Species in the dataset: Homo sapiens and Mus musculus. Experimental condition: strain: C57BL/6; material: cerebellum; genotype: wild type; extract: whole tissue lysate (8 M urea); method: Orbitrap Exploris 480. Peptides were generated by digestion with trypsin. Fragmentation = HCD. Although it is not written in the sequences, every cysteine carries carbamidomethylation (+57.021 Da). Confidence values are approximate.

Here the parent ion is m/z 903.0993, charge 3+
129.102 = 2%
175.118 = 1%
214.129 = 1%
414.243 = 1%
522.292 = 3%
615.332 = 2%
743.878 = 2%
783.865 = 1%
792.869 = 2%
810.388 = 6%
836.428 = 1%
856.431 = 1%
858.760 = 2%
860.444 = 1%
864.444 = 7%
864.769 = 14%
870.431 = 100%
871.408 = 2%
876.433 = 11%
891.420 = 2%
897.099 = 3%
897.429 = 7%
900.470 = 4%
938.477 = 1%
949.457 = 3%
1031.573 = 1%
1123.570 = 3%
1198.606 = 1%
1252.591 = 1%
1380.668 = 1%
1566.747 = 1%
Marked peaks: 870.431 [precursor-H3PO4(3+)]; 897.429 [precursor-NH3(3+)]; 810.388 [y8]; 900.470 [b17-H3PO4(2+)]; 897.099 [precursor-H2O(3+)]; 949.457 [b17(2+)]; 1123.570 [y11]; 522.292 [b10-H3PO4(2+)]; 792.869 [b14(2+)]; 615.332 [b11-H3PO4(2+)]; 743.878 [b14-H3PO4(2+)]; 414.243 [b8(2+)]; 1198.606 [y23-H3PO4(2+)]; 1380.668 [y14]; 836.428 [b16-H3PO4(2+)]; 938.477 [y9]; 1566.747 [y15]; 214.129 [b2]; 175.118 [y1]; 783.865 [y15(2+)]; 1252.591 [y12]
Hits:
  GRGLSLSRFS(+79.97)WGAEGQKPGFGYGGR (uncertain)
  GRGLS(+79.97)LSRFSWGAEGQKPGFGYGGR (outside chance)
  GRGLSLS(+79.97)RFSWGAEGQKPGFGYGGR (outside chance)
Too few site-determining ions to place the modification firmly.